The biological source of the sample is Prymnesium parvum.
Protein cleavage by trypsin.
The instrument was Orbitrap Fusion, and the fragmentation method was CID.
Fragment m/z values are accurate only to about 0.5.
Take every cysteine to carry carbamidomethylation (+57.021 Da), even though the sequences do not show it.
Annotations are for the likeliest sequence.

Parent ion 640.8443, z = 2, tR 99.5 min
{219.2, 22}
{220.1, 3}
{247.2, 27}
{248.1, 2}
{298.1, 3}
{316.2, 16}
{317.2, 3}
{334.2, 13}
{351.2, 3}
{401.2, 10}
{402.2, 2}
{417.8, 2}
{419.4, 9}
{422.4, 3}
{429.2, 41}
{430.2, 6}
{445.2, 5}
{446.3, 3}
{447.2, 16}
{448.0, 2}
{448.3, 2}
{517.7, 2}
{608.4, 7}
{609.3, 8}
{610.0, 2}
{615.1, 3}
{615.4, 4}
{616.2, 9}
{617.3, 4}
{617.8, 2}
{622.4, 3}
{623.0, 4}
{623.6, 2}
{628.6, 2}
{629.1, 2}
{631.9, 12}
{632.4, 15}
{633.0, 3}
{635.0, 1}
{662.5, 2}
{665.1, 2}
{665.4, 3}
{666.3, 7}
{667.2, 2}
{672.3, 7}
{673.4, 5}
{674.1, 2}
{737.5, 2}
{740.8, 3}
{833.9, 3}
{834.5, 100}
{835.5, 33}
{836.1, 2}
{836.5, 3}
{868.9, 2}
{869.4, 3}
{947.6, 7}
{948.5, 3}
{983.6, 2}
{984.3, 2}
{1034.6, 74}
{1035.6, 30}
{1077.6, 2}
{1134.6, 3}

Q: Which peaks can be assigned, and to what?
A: {"351.2": "y3", "622.4": "y6", "834.5": "y8", "417.8": "y8^2", "947.6": "y9", "1034.6": "y10", "247.2": "b2", "334.2": "b3", "447.2": "b4", "1134.6": "b11", "316.2": "b3-H2O", "429.2": "b4-H2O", "219.2": "a2", "419.4": "a4", "631.9": "precursor-H2O^2", "430.2": "b4-H2O+i", "835.5": "y8+i", "948.5": "y9+i", "1035.6": "y10+i"}

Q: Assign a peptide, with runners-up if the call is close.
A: FVSLPDSIAGFK (99%)

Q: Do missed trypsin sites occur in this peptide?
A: None were missed.

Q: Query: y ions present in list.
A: y3, y6, y8, y9 and y10.

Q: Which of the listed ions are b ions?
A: b2, b3, b4 and b11.